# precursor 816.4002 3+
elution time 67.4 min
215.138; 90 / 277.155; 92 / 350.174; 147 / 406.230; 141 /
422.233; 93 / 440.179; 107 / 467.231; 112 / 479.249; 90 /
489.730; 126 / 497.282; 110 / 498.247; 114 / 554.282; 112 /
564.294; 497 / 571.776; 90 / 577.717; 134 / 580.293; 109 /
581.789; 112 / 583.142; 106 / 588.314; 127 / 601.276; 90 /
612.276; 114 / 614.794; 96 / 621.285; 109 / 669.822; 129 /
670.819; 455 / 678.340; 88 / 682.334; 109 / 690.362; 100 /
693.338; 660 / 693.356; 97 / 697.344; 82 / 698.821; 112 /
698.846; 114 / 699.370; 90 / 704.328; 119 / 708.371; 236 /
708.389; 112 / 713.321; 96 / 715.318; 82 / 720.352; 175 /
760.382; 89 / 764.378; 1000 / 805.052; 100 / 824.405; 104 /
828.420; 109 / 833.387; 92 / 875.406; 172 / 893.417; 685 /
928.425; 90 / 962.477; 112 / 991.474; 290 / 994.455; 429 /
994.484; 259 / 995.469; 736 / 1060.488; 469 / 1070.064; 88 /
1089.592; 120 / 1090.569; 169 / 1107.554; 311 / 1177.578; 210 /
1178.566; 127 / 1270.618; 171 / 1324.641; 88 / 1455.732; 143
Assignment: EKEVNDLYSVYITEAEGTTGTK
Conf.: confident
Chemical formula: C106H167N25O41
Share of listed intensity explained: 54%
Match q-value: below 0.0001
Protein's organism: Flavobacterium johnsoniae
Precursor neutral mass: 2446.179 Da
Labelled peaks: 406.23 y4, 564.29 y6, 693.34 y7, 764.38 y8, 893.42 y9, 994.46 y10, 1107.55 y11, 554.28 y11^2+, 1270.62 y12, 715.32 b6, 828.42 b7, 991.47 b8, 1177.58 b10, 670.82 b11^2+, 875.41 y9-H2O, 720.35 y14-NH3^2+, 1060.49 b9-H2O, 580.29 b10-H2O^2+, 215.14 internal IT, 277.16 internal LY, 350.17 internal YSV

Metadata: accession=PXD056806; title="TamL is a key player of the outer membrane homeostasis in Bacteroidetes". The sample analysed here came from Flavobacterium johnsoniae. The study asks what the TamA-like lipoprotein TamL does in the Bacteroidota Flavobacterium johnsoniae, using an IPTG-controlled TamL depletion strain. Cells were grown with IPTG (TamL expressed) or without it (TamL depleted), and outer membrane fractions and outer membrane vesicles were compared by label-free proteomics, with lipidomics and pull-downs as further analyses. Sample conditions: medium: CYE medium. Proteins were cut into peptides with trypsin. The instrument in this experiment was timsTOF Pro.